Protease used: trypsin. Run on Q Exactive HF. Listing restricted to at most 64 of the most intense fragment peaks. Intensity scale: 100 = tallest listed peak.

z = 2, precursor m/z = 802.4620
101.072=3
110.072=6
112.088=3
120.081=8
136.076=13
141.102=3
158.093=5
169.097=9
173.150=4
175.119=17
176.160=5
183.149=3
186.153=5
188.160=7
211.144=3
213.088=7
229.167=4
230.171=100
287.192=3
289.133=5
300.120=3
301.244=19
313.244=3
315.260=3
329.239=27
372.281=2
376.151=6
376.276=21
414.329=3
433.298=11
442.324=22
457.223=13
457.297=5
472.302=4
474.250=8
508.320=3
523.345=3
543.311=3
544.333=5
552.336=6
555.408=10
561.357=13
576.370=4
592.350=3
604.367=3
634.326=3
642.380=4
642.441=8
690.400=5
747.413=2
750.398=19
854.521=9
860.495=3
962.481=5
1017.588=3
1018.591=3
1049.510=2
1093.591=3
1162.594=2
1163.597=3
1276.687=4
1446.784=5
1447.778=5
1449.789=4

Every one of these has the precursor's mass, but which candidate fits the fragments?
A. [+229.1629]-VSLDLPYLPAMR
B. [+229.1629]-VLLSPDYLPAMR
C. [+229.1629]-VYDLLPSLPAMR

B ([+229.1629]-VLLSPDYLPAMR). Matches among the b and y ions: 6 for A, 12 for B and 4 for C.

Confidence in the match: very high, 99%
Assigned peaks: {"tag ion": 230.171, "b1": 329.239, "b2": 442.324, "a1": 301.244, "y6": 750.398, "y1": 175.119, "y4-NH3": 457.223, "imm Y": 136.076, "b3": 555.408, "b6": 854.521, "y4": 474.250, "b4": 642.441, "int PDY": 376.151, "y1-NH3": 158.093, "y2-NH3": 289.133, "y8": 962.481, "imm R-NH3": 112.088, "b7 iso1": 1018.591, "b7": 1017.588, "int SPD": 300.120, "y10 iso1": 1163.597, "a2": 414.329, "y9": 1049.510, "y10": 1162.594}